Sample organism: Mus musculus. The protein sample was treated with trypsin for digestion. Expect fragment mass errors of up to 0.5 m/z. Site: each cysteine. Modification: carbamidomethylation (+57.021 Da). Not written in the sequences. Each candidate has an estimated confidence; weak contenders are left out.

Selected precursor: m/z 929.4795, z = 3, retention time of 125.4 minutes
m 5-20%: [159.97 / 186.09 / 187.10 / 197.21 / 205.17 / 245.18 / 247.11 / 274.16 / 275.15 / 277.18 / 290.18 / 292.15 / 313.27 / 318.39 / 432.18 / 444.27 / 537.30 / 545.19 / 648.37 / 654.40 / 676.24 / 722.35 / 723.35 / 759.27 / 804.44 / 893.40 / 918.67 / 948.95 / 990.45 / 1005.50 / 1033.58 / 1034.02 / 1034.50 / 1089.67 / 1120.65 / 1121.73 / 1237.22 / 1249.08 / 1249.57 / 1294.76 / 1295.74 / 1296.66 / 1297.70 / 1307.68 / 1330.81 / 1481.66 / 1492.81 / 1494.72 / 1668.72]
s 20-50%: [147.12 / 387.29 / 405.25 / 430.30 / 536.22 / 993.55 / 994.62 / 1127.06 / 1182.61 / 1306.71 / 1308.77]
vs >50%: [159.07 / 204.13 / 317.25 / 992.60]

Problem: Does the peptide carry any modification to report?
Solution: None to report.

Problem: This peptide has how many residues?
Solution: Peptide length = 24 residues.

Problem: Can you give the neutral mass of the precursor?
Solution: Result 2785.417 Da; calc: (m/z − 1.00728) × 3.

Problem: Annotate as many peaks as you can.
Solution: [(147.12, "y1"), (159.07, "immonium W"), (186.09, "y2-H2O"), (204.13, "y2"), (274.16, "b2-H2O"), (275.15, "b2-NH3"), (292.15, "b2"), (317.25, "y3"), (387.29, "b3-H2O"), (405.25, "b3"), (430.30, "y4"), (536.22, "b4 or y14^3+"), (722.35, "b5"), (992.60, "y9"), (993.55, "y9 isotope"), (1120.65, "y10"), (1182.61, "y21-H2O^2+"), (1249.57, "y11"), (1294.76, "b11"), (1295.74, "b11 isotope"), (1306.71, "y12"), (1307.68, "y12 isotope"), (1492.81, "y13")]

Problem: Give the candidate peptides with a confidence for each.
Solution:
  KYLMWGLSSDLWGEKPNTSYIIGK, 0.99

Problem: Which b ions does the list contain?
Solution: b2, b3, b5 and b11.

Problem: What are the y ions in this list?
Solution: y1, y2, y3, y4, y9, y10, y11, y12 and y13.

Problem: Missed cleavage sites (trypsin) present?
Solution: After K1; 1 in total.